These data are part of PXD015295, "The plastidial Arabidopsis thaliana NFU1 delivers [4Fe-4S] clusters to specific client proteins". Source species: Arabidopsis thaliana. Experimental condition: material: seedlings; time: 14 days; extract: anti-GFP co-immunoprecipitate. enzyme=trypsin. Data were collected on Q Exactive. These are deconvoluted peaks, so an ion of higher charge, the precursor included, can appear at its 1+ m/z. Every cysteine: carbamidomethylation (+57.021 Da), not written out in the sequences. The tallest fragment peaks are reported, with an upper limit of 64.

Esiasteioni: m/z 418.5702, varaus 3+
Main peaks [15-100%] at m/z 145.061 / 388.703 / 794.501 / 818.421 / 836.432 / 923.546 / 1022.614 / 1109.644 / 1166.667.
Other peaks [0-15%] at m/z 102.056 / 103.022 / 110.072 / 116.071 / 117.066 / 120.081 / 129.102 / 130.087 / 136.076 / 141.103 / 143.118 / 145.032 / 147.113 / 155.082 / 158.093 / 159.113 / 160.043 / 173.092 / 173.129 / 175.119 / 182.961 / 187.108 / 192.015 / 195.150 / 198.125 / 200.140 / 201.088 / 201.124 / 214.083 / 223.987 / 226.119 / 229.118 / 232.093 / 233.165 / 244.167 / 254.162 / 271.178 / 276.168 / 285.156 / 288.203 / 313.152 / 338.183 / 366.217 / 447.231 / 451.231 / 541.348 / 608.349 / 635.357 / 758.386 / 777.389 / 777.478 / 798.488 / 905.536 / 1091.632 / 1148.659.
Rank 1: SGSVEPRPGVIR
Chance of being right: 0.99
Alternative assignments: n/a
Chemical formula: C53H92N18O17; Calculated monoisotopic mass: 1252.6888 Da; Matched intensity: 64%; Cleavages seen: 8 of 11; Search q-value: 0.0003; Stretches of unproven order: P6-R7, P8-V10
Peak annotations: 102.056 E immonium | 117.066 a2 | 145.061 b2 | 155.082 internal PG | 158.093 y1-17 | 159.113 internal SV-28 | 175.119 y1 | 187.108 internal SV | 201.124 internal VE-28 | 214.083 b3-18 | 229.118 internal VE | 232.093 b3 | 254.162 internal PR | 271.178 y5^2+ | 288.203 y2 | 313.152 b4-18 | 541.348 y5 | 777.478 y7-17 | 794.501 y7 | 905.536 y8-18 | 923.546 y8 | 1022.614 y9 | 1091.632 y10-18 | 1109.644 y10 | 1148.659 y11-18 | 1166.667 y11